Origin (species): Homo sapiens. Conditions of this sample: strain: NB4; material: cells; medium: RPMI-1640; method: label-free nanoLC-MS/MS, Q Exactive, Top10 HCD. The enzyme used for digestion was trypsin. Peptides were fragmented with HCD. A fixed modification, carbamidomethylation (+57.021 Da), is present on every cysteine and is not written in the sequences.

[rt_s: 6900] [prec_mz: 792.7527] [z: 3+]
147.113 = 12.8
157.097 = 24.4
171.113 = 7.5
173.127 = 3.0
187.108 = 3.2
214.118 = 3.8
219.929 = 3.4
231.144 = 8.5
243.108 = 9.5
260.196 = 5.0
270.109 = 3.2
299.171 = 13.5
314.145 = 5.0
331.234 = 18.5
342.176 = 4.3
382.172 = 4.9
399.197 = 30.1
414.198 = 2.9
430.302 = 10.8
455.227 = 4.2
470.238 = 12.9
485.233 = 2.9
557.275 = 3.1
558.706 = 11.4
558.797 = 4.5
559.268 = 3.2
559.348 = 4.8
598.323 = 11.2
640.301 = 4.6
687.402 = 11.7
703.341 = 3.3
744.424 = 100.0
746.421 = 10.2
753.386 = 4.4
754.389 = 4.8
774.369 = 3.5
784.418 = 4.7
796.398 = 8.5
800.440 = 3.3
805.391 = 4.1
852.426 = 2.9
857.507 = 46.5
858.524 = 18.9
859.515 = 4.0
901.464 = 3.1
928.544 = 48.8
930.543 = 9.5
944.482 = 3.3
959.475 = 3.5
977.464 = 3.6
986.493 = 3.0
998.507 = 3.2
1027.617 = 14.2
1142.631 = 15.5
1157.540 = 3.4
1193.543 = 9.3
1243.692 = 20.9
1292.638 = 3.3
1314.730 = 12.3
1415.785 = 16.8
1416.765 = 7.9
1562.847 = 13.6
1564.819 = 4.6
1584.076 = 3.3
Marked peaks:
| m/z | ion |
|---|---|
| 147.113 | y1 +K |
| 260.196 | y2 +I |
| 331.234 | y3 +A |
| 430.302 | y4 +V |
| 559.348 | y5 +E |
| 687.402 | y6 +Q |
| 744.424 | y7 +G |
| 857.507 | y8 +L |
| 928.544 | y9 +A |
| 1027.617 | y10 +V |
| 1142.631 | y11 +D |
| 1243.692 | y12 +T |
| 1314.730 | y13 +A |
| 1415.785 | y14 +T |
| 1562.847 | y15 +F |
| 157.097 | b1 +[+43.0058]-I |
| 214.118 | b2 +G |
| 342.176 | b3 +Q |
| 399.197 | b4 +G |
| 470.238 | b5 +A |
| 557.275 | b6 +S |
| 382.172 | b4-NH3 |
| 796.398 | b9-H2O |
| 171.113 | internal VA |
| 243.108 | internal GQG |
| 299.171 | internal LGQ |
| 314.145 | internal GQGA |
| 414.198 | internal GQEV |
Candidate: [+43.0058]-IGQGASGTVFTATDVALGQEVAIK, probability 99%
Modified residues: carbamylation on the N-terminus
Formula: C103H170N28O36
Intensity explained: 72%
Order not fixed by the main ion series: G7-V9